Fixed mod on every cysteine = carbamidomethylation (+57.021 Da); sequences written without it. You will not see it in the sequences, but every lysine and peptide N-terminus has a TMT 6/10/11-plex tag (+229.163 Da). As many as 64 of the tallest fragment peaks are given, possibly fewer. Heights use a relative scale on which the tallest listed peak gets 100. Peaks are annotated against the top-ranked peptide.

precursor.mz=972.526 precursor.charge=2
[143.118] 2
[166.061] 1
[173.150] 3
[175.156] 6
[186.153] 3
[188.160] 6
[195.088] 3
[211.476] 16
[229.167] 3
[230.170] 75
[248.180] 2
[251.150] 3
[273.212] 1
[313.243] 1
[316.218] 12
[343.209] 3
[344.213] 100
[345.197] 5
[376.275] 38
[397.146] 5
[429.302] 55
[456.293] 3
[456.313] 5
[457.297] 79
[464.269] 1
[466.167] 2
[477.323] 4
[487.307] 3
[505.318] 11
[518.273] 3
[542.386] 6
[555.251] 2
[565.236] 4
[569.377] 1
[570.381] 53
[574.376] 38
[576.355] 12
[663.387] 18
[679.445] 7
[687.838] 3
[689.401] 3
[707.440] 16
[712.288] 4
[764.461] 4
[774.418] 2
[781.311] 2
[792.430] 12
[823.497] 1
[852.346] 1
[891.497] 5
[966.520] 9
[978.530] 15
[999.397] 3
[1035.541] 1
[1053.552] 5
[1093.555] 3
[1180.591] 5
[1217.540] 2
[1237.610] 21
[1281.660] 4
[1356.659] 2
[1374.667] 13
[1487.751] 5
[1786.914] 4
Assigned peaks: 376.28 [y1 +K], 505.32 [y2 +E], 576.36 [y3 +A], 663.39 [y4 +S], 792.43 [y5 +E], 891.50 [y6 +V], 978.53 [y7 +S], 1093.56 [y8 +D], 1180.59 [y9 +S], 1237.61 [y10 +G], 1374.67 [y11 +H], 687.84 [y11++], 1487.75 [y12 +I], 344.21 [b1 +N], 457.30 [b2 +I], 570.38 [b3 +I], 707.44 [b4 +H], 764.46 [b5 +G], 966.52 [b7 +SD], 1053.55 [b8 +S], 1281.66 [b10 +VE], 487.31 [y2-H2O], 774.42 [y5-H2O], 1356.66 [y11-H2O], 1035.54 [b8-H2O], 518.27 [b8-H2O++], 316.22 [a1], 429.30 [a2], 542.39 [a3], 679.45 [a4], 195.09 [int HG], 251.15 [int IH], 397.15 [int HGSD], 230.17 [whole tag]
Top candidate: NIIHGSDSVESAEK (confidence 99%)
Modifications: only the fixed ones; Monoisotopic mass: 1943.0366 Da; Share of listed intensity explained: 82%; Cleavages seen: 13 of 13; Measured neutral mass: 1943.037 Da; Order not fixed by the main ion series: none

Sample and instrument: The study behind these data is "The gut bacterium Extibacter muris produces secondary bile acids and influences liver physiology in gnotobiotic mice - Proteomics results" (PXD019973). The sample originates from Mus musculus. Sample conditions: material: liver. Proteolytic enzyme: trypsin. These spectra were measured on Q Exactive HF.